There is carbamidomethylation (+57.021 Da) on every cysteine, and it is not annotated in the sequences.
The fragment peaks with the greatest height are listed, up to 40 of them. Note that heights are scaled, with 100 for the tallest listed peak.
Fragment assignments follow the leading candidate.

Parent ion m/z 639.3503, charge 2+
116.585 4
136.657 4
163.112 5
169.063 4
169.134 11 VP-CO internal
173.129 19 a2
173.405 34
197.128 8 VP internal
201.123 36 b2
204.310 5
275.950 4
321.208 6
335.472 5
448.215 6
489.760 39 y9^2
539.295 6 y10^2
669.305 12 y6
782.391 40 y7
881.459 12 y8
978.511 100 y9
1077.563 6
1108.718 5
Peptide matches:
1. SLVPVLCGSAFK (prob. 90%)
PTMs: only the fixed ones
Elemental formula: C58H96N14O16S
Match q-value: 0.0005
Taxon: Ferrimicrobium acidiphilum
Termini: one end was not made by the enzyme
Order taken from the database: S1-L2, C7-K12

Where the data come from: This sample is of Ferrimicrobium acidiphilum DSM 19497 origin. Recorded for this sample: strain: DSM 19497; material: cells. The protease used was trypsin. Run on Orbitrap Fusion, fragmented with HCD.